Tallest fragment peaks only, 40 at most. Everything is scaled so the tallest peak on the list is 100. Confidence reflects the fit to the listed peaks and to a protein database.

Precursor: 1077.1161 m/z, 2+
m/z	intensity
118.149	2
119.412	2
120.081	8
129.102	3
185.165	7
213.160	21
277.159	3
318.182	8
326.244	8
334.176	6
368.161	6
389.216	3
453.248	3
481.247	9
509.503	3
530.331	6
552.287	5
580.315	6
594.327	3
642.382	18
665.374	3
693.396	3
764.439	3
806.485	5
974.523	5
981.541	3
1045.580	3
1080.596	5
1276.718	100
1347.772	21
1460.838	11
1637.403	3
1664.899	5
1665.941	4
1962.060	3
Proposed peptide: LVIYGFLAPVVN[-17.0265]ELPIEGVK
Probability: 40%
Explained peaks:
118.149	2	?
119.412	2	?
120.081	8	Imm-F
129.102	3	y1-H2O+
185.165	7	a2+
213.160	21	b2+
277.159	3	?
318.182	8	int(GFL)
326.244	8	b3+
334.176	6	int(IYG)
368.161	6	int(YGF)
389.216	3	int(GFLA)
453.248	3	?
481.247	9	int(IYGF)
509.503	3	?
530.331	6	?
552.287	5	?
580.315	6	?
594.327	3	?
642.382	18	y6+
665.374	3	y13-H2O++
693.396	3	b6+
764.439	3	?
806.485	5	b7+
974.523	5	?
981.541	3	?
1045.580	3	?
1080.596	5	y10+
1276.718	100	y12+
1347.772	21	?
1460.838	11	y14+
1637.403	3	?
1664.899	5	?
1665.941	4	?
1962.060	3	?

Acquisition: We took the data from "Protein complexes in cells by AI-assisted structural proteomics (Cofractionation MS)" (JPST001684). Organism(s): Bacillus subtilis subsp. subtilis str. 168. The sample: strain: 168. Digestion: trypsin. Data were collected on Q Exactive.